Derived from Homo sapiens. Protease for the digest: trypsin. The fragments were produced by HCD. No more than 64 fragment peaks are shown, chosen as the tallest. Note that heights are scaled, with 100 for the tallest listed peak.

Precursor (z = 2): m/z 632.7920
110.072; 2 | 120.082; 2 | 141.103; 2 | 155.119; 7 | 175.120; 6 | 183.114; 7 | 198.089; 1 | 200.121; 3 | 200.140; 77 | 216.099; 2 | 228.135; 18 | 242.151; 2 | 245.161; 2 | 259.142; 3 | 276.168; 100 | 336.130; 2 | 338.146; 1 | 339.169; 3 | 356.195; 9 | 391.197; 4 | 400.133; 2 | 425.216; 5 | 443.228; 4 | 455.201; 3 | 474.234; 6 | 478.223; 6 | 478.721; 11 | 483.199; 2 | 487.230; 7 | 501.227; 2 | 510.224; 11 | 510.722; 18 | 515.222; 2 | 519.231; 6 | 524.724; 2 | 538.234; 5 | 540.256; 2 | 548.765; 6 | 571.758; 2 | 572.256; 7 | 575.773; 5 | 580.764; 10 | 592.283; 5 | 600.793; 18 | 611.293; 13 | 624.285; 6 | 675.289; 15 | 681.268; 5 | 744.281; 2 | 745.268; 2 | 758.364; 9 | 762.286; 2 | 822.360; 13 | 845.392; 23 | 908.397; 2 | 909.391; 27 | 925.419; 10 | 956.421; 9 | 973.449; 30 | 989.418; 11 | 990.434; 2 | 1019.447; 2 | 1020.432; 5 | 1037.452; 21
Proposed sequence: NIQSFHM(+15.99)DTR
Confidence in the match: almost certain
Could also be: nothing close
Theoretical neutral mass: 1263.5666 Da
Precursor error: +2.2 ppm
Source protein: Peptidoglycan recognition protein 3 (PGLYRP3, Q96LB9)
Residues: 226-235
Observed mass: 1263.569 Da
Order not fixed by the main ion series: none
Ions assigned:
m/z 175.12: y1
m/z 276.17: y2
m/z 391.20: y3
m/z 538.23: y4
m/z 675.29: y5
m/z 338.15: y5++
m/z 822.36: y6
m/z 909.39: y7
m/z 455.20: y7++
m/z 1037.45: y8
m/z 519.23: y8++
m/z 575.77: y9++
m/z 228.14: b2
m/z 356.20: b3
m/z 443.23: b4
m/z 989.42: b8
m/z 259.14: y2-NH3
m/z 474.23: y4-CH4SO
m/z 611.29: y5-CH4SO
m/z 758.36: y6-CH4SO
m/z 845.39: y7-CH4SO
m/z 973.45: y8-CH4SO
m/z 1019.45: y8-H2O
m/z 1020.43: y8-NH3
m/z 487.23: y8-CH4SO++
m/z 510.22: y8-H2O++
m/z 510.72: y8-NH3++
m/z 339.17: b3-NH3
m/z 425.22: b4-H2O
m/z 925.42: b8-CH4SO
m/z 200.14: a2
m/z 600.79: parent-CH4SO++
m/z 624.29: parent-NH3++
m/z 198.09: internal QS-H2O
m/z 216.10: internal QS
m/z 242.15: internal IQ
m/z 400.13: internal HM(+15.99)D
m/z 110.07: imm(H)
m/z 120.08: imm(F)